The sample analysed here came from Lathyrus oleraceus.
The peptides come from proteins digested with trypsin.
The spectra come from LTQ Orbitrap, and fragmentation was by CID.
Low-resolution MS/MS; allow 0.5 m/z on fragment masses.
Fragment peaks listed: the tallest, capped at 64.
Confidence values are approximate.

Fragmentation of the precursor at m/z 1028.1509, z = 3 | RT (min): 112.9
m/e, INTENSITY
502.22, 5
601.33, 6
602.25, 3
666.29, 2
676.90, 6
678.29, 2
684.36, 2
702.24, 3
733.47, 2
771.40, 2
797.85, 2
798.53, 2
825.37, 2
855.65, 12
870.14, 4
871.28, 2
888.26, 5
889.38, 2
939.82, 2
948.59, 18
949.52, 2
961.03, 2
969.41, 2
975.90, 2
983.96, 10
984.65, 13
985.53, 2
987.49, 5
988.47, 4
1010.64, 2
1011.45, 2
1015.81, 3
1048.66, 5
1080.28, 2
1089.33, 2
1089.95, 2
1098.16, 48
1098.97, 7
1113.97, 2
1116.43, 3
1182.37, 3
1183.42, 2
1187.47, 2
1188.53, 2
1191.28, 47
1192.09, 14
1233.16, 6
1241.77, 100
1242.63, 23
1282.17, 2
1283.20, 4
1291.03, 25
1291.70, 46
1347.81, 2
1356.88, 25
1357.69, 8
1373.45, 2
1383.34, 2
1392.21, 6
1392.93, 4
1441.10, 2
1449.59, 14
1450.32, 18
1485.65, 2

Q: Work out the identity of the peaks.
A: 666.29 is y6; 1010.64 is y9; 676.90 is y12²⁺; 733.47 is y13²⁺; 855.65 is y15²⁺; 948.59 is y16²⁺; 983.96 is y17²⁺; 1048.66 is y18²⁺; 1098.16 is y19²⁺; 1191.28 is y20²⁺; 1241.77 is y21²⁺; 1291.03 is y22²⁺; 1356.88 is y23²⁺; 1392.21 is y24²⁺; 1449.59 is y25²⁺; 502.22 is b5; 601.33 is b6; 702.24 is b7; 987.49 is b9; 1116.43 is b10; 684.36 is b7-H2O; 969.41 is b9-H2O; 602.25 is b6 isotope; 988.47 is b9 isotope

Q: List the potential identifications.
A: LADAMVTWVEAWDEINNNKSEETTSTK - 99%

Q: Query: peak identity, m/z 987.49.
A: The peak at m/z 987.49 is assigned to b9, which represents the first 9 residues (LADAMVTWV), charge 1+.

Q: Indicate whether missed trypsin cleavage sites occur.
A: The missed-cleavage count is 1, with no cut after K19.

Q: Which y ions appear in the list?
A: y6, y9, y12, y13, y15, y16, y17, y18, y19, y20, y21, y22, y23, y24 and y25.